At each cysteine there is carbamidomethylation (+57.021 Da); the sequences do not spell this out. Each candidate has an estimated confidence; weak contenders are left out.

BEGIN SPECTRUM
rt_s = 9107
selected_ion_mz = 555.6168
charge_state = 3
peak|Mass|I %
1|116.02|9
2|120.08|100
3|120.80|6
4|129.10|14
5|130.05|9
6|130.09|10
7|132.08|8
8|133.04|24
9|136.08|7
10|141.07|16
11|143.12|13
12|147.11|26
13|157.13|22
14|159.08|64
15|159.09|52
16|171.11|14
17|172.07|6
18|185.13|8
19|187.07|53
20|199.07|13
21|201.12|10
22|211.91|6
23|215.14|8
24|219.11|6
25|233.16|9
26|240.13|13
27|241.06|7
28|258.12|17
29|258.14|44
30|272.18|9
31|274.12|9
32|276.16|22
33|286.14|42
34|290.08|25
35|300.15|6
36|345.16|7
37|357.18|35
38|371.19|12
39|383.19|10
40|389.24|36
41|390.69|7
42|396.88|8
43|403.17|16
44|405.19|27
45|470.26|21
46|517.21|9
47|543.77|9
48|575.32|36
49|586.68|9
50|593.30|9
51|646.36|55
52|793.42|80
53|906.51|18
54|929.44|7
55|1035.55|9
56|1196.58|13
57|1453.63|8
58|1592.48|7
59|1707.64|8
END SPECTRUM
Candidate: DAVALCELFAWLEK
Reliability: 0.99
Modified residues: only the fixed ones
Molecular formula: C77H117N17O22S
Precursor mass error: +0.4 ppm
Share of listed intensity explained: 78%
Bonds covered: 12 of 13
Source protein: Xaa-Pro aminopeptidase 1 (xpnpep1, A0A8C4GF36)
Residues: 373-386
Measured neutral mass: 1663.829 Da
Stretches of unproven order: D1-A2
Peaks accounted for:
immonium F	120.08
y1-H2O	129.10
y1-NH3	130.09
immonium C(cam)	133.04
int AV-CO	143.12
y1	147.11
int AL-CO	157.13
a2	159.08
immonium W	159.09
int AV	171.11
int AL	185.13
b2	187.07
int FA	219.11
int AW	258.12
a3	258.14
int LC	274.12
y2	276.16
b3	286.14
int CE	290.08
int ALC	345.16
b4	357.18
y3	389.24
int LCE	403.17
int FAW	405.19
b5	470.26
y4	575.32
y5	646.36
y6	793.42
y7	906.51
y8	1035.55

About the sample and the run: Sample source (organism): Dicentrarchus labrax. Sample conditions: material: liver; time: 85 days of feeding. Protease used: trypsin. Spectrometer: Q Exactive.